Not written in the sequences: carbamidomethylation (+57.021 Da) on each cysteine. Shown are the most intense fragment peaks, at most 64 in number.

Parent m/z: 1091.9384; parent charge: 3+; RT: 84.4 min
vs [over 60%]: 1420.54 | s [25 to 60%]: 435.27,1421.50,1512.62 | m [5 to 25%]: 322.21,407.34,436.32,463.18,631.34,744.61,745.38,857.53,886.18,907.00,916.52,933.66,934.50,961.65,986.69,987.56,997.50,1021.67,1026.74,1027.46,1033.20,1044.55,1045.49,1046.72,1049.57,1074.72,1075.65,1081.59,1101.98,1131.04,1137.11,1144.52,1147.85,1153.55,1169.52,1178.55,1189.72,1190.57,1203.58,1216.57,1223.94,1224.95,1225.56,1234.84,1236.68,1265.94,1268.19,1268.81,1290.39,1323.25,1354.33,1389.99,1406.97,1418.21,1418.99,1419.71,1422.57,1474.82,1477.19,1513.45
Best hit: LHAIPVLLQ[Deamidated]LPVGAEDKFEGVIDLIEMNAK
ID confidence: likely
Not ruled out: LHAIPVLLQLPVGAEDKFEGVIDLIEMN[Deamidated]AK - long shot; LHAIPVLLQLPVGAEDKFEGVIDLIEMNAK isolated at M+1 - long shot
Protein's organism: Cutibacterium granulosum
Measured neutral mass: 3272.793 Da
Peaks accounted for (first sequence): 463.18 is y4, 933.66 is y8, 1046.72 is y9, 961.65 is y17(2+), 1144.52 is y21(2+), 1265.94 is y23(2+), 1420.54 is y26(2+), 1477.19 is y27(2+), 1512.62 is y28(2+), 322.21 is b3, 435.27 is b4, 631.34 is b6, 744.61 is b7, 857.53 is b8, 986.69 is b9, 916.52 is y8-NH3, 1081.59 is b10-H2O, 436.32 is b4+i

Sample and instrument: Biological source: Cutibacterium granulosum DSM 20700. The protein sample was treated with trypsin for digestion. Instrument: Orbitrap Fusion Lumos (fragmentation by CID). MS2 resolution: low (0.5 m/z tolerance).